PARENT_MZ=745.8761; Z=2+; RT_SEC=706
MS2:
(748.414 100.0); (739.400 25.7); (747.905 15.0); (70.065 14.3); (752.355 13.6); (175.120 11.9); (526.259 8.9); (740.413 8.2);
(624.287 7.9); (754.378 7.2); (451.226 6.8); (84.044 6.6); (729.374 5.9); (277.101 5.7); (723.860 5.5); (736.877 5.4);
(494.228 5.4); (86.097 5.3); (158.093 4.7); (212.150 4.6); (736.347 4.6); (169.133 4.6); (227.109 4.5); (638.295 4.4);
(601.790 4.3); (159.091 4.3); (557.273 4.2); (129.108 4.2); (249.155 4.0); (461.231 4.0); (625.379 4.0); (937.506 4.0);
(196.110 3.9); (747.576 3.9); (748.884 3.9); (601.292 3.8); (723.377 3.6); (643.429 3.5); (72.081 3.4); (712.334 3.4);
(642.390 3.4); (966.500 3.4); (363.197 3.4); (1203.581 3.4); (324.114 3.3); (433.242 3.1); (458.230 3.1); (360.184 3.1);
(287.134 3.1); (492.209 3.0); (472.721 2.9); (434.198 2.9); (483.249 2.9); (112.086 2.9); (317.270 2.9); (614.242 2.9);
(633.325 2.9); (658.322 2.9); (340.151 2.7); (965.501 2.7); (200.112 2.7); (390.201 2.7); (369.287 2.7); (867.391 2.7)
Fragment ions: 739.400 = b7, 70.065 = imm P, 752.355 = y6, 175.120 = y1, 526.259 = y4, 84.044 = imm E-18, 736.877 = prec-18^2+, 86.097 = imm L/I, 158.093 = y1-17, 601.790 = y10-17^2+, 937.506 = a9, 601.292 = y10-18^2+, 72.081 = imm V, 363.197 = y3, 434.198 = y7^2+, 483.249 = b9^2+, 112.086 = imm R-17, 965.501 = b9, 867.391 = y7
Suggested sequence: TGLPVRDPEYSTR [fairly confident, 90%]
Precursor error: -10.0 ppm | Intensity explained: 31% | Bond coverage: 5 of 12 | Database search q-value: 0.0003 | From protein: Methanol dehydrogenase, large subunit (mxaF, G4SV13) | Position in protein: 393-405 | Observed mass: 1489.738 Da | Residues the ladder does not order: T1-R6, P8-E9, S11-T12

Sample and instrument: Organism(s): Methylotuvimicrobium alcaliphilum 20Z. Experimental condition: material: cells; medium: Pi medium with methane. Digestion was done with trypsin. Tandem mass spectra were obtained on 6550 iFunnel Q-TOF LC/MS.